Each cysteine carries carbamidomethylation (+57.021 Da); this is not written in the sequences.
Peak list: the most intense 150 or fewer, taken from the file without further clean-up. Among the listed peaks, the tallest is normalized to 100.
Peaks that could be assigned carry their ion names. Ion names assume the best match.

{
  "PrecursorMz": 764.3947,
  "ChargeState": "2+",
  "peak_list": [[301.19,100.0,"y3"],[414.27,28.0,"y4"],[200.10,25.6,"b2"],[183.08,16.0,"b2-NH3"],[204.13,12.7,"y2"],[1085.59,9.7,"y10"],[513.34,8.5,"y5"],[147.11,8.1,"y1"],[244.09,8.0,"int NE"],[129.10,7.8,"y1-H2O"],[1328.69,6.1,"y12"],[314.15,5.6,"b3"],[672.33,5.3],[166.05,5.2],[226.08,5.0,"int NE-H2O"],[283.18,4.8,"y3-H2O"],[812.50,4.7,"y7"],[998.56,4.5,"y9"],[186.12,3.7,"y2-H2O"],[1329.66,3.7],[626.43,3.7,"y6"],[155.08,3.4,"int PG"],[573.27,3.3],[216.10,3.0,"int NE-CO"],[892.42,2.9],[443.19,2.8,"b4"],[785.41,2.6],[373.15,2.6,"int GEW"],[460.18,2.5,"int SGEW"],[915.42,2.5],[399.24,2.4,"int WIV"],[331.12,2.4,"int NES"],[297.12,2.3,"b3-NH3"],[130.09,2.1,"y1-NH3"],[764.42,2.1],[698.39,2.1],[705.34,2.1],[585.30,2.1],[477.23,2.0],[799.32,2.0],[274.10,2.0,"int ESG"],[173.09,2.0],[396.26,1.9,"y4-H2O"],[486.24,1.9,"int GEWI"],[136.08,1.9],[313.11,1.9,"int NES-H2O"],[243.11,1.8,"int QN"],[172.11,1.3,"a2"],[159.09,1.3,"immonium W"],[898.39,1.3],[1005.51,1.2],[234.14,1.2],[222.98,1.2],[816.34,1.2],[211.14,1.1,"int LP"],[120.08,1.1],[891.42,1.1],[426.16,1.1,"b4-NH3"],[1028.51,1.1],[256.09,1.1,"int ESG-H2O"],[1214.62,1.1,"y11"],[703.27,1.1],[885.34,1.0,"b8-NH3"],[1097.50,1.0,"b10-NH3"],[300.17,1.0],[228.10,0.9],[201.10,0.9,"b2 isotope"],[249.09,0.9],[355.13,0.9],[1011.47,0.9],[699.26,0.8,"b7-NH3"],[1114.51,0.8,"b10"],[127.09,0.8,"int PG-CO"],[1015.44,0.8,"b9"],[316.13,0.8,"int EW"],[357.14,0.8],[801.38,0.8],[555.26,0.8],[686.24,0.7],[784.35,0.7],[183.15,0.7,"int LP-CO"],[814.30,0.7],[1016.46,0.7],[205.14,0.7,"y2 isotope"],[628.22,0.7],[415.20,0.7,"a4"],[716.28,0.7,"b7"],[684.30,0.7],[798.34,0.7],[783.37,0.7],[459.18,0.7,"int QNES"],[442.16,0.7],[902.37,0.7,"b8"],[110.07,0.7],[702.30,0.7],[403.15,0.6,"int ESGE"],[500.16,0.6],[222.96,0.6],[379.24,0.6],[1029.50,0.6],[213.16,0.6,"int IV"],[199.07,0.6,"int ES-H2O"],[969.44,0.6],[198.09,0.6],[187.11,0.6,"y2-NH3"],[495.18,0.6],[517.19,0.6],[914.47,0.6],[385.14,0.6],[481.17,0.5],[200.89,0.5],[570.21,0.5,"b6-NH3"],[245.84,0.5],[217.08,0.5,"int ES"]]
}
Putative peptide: AQNESGEWIVLPGK [confident, 99%]
Modified residues: none
Theoretical neutral mass: 1526.7729 Da
Precursor mass error: +1.3 ppm
Backbone bonds with an ion: 11 of 13
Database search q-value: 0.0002

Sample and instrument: Sample source (organism): Verticillium dahliae JR2. Sample conditions: strain: JR2; material: mycelium; medium: simulated xylem medium; time: 2 days; extract: GFP pull-down eluate. The protease used was trypsin. Which instrument? Q Exactive HF. The software merged each recognised isotope cluster into one peak at charge 1.